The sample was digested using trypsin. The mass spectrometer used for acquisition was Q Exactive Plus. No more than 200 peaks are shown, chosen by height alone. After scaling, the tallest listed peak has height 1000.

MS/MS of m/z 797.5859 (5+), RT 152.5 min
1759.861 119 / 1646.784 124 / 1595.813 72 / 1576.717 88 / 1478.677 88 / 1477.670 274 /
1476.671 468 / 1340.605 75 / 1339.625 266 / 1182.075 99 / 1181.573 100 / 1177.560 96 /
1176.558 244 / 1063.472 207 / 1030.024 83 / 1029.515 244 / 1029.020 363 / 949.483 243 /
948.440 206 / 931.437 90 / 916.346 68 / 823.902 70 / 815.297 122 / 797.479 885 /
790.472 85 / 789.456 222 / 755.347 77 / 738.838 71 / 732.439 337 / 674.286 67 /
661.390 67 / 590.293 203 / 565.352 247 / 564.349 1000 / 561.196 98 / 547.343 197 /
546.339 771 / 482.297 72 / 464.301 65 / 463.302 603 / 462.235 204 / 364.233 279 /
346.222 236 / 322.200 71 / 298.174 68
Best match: HLIVTPAGC[+57.0215]GEQN[+0.9840]MIGM[+15.9949]TPTVIAVHYLDQTEQWEK
ID confidence: 65%
Close rivals: HLIVTPAGC[+57.0215]GEQ[+0.9840]NMIGM[+15.9949]TPTVIAVHYLDQTEQWEK, 20%
Neutral mass: 3982.893 Da
Matched peaks for the first candidate: 298.17: VTP internal | 322.20: b6-H2O++ | 346.22: b3-H2O+ | 364.23: b3+ | 462.24: y3+ | 463.30: b4+ | 464.30: b4+ 13C | 482.30: PTVIA internal | 546.34: b5-H2O+ | 547.34: b5-H2O+ 13C | 564.35: b5+ | 565.35: b5+ 13C | 590.29: y4+ | 732.44: b7+ | 738.84: y11++ | 755.35: b14++ | 789.46: b8+ | 823.90: y13++ | 948.44: y7+ | 949.48: b9+ | 1029.02: y17++ | 1029.52: y17++ 13C | 1030.02: y17++ 13C2 | 1063.47: y8+ | 1176.56: y9+ | 1177.56: y9+ 13C | 1181.57: y20++ | 1182.08: y20++ 13C | 1339.63: y10+ | 1476.67: y11+ | 1477.67: y11+ 13C | 1478.68: y11+ 13C2 | 1646.78: y13+ | 1759.86: y14+